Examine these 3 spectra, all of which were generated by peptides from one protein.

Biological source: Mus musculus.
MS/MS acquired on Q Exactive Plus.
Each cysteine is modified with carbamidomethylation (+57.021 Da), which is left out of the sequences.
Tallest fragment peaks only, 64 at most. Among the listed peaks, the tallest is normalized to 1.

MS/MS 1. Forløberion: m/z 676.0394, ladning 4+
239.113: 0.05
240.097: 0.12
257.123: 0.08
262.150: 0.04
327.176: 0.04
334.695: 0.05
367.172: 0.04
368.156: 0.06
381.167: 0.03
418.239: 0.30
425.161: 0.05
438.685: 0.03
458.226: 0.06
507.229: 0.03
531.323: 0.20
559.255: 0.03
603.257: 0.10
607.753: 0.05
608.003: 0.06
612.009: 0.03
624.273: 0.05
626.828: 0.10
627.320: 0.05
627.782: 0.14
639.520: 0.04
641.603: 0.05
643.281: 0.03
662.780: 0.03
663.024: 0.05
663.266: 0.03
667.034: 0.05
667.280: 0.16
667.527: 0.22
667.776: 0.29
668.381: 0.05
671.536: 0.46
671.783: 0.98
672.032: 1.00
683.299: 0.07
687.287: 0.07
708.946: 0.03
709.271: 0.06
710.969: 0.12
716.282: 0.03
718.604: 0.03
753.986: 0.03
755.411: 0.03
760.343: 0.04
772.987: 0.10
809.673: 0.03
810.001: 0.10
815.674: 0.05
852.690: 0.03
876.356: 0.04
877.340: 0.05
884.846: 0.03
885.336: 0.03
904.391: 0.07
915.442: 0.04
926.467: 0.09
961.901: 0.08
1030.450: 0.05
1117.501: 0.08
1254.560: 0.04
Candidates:
#1 QQQGEAHDGACHQHSDCSHLGVSR, 99%
Fragment ions: 239.113 -> b2-18, 240.097 -> b2-17, 257.123 -> b2, 262.150 -> y2, 334.695 -> y6^2, 367.172 -> b3-18, 368.156 -> b3-17, 381.167 -> b7-18^2, 418.239 -> y4, 438.685 -> b8-18^2, 458.226 -> y8^2, 507.229 -> y13^3, 531.323 -> y5, 559.255 -> y10^2, 603.257 -> y16^3, 612.009 -> y22^4, 624.273 -> b6-18, 627.782 -> y11^2, 641.603 -> y17^3, 668.381 -> y6, 671.536 -> prec-18^4, 671.783 -> prec-17^4, 672.032 -> prec-17^4 isotope, 683.299 -> y12-17^2, 687.287 -> y18^3, 710.969 -> y19^3, 753.986 -> y20^3, 755.411 -> y7, 760.343 -> y13^2, 772.987 -> y21^3, 815.674 -> y22^3, 876.356 -> b8-18, 877.340 -> b8-17, 884.846 -> b16-18^2, 885.336 -> b16-17^2, 904.391 -> y16^2, 915.442 -> y8, 961.901 -> y17^2, 1117.501 -> y10, 1254.560 -> y11

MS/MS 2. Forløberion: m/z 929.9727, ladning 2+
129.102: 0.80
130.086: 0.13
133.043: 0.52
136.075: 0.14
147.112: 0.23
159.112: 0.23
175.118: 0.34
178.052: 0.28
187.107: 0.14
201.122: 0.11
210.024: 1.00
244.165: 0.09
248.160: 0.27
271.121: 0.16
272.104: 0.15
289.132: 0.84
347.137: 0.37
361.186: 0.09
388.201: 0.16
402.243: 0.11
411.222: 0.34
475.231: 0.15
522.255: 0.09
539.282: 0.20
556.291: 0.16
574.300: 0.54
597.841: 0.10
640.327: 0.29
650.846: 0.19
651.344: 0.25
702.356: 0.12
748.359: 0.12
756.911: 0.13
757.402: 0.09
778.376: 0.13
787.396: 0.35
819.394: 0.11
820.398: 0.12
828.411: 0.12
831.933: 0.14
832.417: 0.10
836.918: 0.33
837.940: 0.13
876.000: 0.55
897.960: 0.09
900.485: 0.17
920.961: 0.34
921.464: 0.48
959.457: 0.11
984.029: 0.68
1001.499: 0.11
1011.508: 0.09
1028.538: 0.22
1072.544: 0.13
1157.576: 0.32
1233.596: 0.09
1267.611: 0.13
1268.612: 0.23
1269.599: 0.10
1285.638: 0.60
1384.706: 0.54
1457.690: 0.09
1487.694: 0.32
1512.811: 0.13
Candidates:
#1 SVCKVQEQIFTQYTK, 99%
Fragment ions: 129.102 -> y1-18, 130.086 -> y1-17, 133.043 -> immonium C(cam), 136.075 -> immonium Y, 147.112 -> y1, 159.112 -> a2, 187.107 -> b2, 248.160 -> y2, 289.132 -> internal-CK, 347.137 -> b3, 388.201 -> internal-VCK, 411.222 -> y3, 475.231 -> b4, 522.255 -> y4-17, 539.282 -> y4, 556.291 -> b5-18, 574.300 -> b5, 640.327 -> y5, 702.356 -> b6, 756.911 -> y12^2, 757.402 -> y12^2 isotope, 787.396 -> y6, 828.411 -> y13-17^2, 836.918 -> y13^2, 900.485 -> y7, 920.961 -> prec-18^2, 921.464 -> prec-17^2, 959.457 -> b8, 1011.508 -> y8-17, 1028.538 -> y8, 1072.544 -> b9, 1157.576 -> y9, 1268.612 -> y10-17, 1269.599 -> y10-17 isotope, 1285.638 -> y10, 1384.706 -> y11, 1512.811 -> y12

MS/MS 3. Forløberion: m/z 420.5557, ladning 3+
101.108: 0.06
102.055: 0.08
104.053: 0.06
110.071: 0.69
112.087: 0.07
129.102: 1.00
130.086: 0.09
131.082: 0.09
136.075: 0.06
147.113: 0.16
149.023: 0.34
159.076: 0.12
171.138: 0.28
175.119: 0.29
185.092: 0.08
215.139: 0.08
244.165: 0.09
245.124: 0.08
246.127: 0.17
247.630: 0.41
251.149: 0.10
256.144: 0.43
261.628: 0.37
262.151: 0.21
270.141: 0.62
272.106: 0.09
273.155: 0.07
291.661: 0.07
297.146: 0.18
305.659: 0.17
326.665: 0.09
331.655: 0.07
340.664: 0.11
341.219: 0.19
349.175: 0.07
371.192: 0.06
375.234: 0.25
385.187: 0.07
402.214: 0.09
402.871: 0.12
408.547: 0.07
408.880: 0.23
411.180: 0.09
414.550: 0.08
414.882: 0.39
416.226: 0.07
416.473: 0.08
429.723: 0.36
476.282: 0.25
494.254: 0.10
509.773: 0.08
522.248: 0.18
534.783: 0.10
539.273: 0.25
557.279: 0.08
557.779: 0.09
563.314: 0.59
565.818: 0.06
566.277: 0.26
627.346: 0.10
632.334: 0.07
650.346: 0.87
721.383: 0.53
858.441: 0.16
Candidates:
#1 KCIHASSTISR, 99%
Fragment ions: 101.108 -> a1, 110.071 -> immonium H, 112.087 -> immonium R-17, 131.082 -> internal-AS-28, 159.076 -> internal-AS, 175.119 -> y1, 215.139 -> internal-TI, 245.124 -> y2-17, 251.149 -> internal-IH, 261.628 -> b4-17^2, 262.151 -> y2, 270.141 -> b4^2, 272.106 -> b2-17, 273.155 -> y5-18^2, 297.146 -> b5-17^2, 305.659 -> b5^2, 340.664 -> b6-17^2, 349.175 -> b6^2, 375.234 -> y3, 385.187 -> b3-17, 402.214 -> b3, 411.180 -> internal-CIH, 414.550 -> prec-18^3, 414.882 -> prec-17^3, 429.723 -> y8^2, 476.282 -> y4, 522.248 -> b4-17, 539.273 -> b4, 557.279 -> y10-18^2, 557.779 -> y10-18^2 isotope, 563.314 -> y5, 566.277 -> y10^2, 632.334 -> y6-18, 650.346 -> y6, 721.383 -> y7, 858.441 -> y8

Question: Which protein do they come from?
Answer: Protein Jade-1 (Jade1, Q6ZPI0).

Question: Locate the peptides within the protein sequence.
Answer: SVCKVQEQIFTQYTK (519-533), QQQGEAHDGACHQHSDCSHLGVSR (752-775), KCIHASSTISR (812-822).

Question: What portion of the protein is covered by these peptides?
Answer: 50 of 834 residues; coverage 6%.